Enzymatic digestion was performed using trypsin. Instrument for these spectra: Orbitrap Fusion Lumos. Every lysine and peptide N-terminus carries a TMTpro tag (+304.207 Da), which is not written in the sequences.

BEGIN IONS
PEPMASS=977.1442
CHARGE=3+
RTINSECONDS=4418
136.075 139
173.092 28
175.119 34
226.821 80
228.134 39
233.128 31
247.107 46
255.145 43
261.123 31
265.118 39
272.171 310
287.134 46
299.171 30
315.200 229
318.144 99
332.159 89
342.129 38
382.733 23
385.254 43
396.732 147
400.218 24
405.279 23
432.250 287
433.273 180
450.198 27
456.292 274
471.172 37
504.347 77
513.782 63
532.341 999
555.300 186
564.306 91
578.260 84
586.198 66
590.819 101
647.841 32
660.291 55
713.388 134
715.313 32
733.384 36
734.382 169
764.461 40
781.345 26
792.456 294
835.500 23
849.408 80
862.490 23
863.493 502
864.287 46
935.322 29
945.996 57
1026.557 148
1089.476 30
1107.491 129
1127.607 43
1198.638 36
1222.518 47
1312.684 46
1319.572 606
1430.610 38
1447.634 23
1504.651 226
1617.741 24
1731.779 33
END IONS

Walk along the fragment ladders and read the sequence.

Precursor neutral mass is 2928.411 Da (m/z 977.1442, charge state 3+).

y ions, from the C-terminus, starting at water plus a proton (19.018):
y1 175.119: +156.101 = R
y2 272.171: +97.052 = P
y3 385.254: +113.083 = L/I
y4 456.292: +71.038 = A
y6 734.382: +278.090 = a gap that could be D + Y, or F + M, or M + M(+15.99)
y7 849.408: +115.026 = D
y9 1107.491: +258.083 = tentatively E + E
y10 1222.518: +115.027 = D
y11 1319.572: +97.054 = P
y12 1447.634: +128.062 = Q
y13 1504.651: +57.017 = G
y14 1617.741: +113.090 = L/I
y15 1731.779: +114.038 = N
Whole peptide (MH+) minus the last y ion: 1197.64 = residues not identified by this step

The b series goes from the N-terminus, and its starting value is a proton (1.007):
b(n) 433.273: +432.266 = a gap that could be Q, or A + G, after taking off the terminal +304.21
b(n) 532.341: +99.068 = V
b(n) 792.456: +260.115 = a gap that could be L/I + M(+15.99), or P + Y
b(n) 863.493: +71.037 = A
b(n) 1026.557: +163.064 = Y
b(n) 1127.607: +101.050 = T
b(n) 1198.638: +71.031 = A
b(n) 1312.684: +114.046 = N

Combined: [432.266 Da]V[260.115 Da]AYTANLGQPD[258.083 Da]D[278.090 Da]ALPR. These steps give only the mass of each gap. Any L could be I.

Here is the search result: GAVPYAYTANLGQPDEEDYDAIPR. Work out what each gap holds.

[+304.2071]-GA accounts for the 432.266 gap (calc. 432.266).
PY accounts for the 260.115 gap (calc. 260.116).
EE accounts for the 258.083 gap (calc. 258.085).
YD accounts for the 278.090 gap (calc. 278.090).
Peptide mass: 2928.410 Da (calculated).

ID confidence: 0.99
Peak annotations: immonium Y (136.075), int(TA) (173.092), y1 (175.119), int(NL) (228.134), int(PY-CO) (233.128), int(YT-H2O) (247.107), y2-NH3 (255.145), int(PY) (261.123), int(YT) (265.118), y2 (272.171), int(TAN) (287.134), int(ANL) (299.171), int(PYA) (332.159), int(PDE) (342.129), y3 (385.254), int(TANL) (400.218), a2 (405.279), b2 (433.273), int(YTAN) (450.198), y4 (456.292), int(PDEE) (471.172), a3 (504.347), b3 (532.341), int(PDEED) (586.198), y11++ (660.291), y12-H2O++ (715.313), y6 (734.382), a5 (764.461), b5 (792.456), a6 (835.500), y7 (849.408), b6 (863.493), b7 (1026.557), y9-H2O (1089.476), y9 (1107.491), b8 (1127.607), b9 (1198.638), y10 (1222.518), b10 (1312.684), y11 (1319.572), y12-NH3 (1430.610), y12 (1447.634), y13 (1504.651), y14 (1617.741), y15 (1731.779)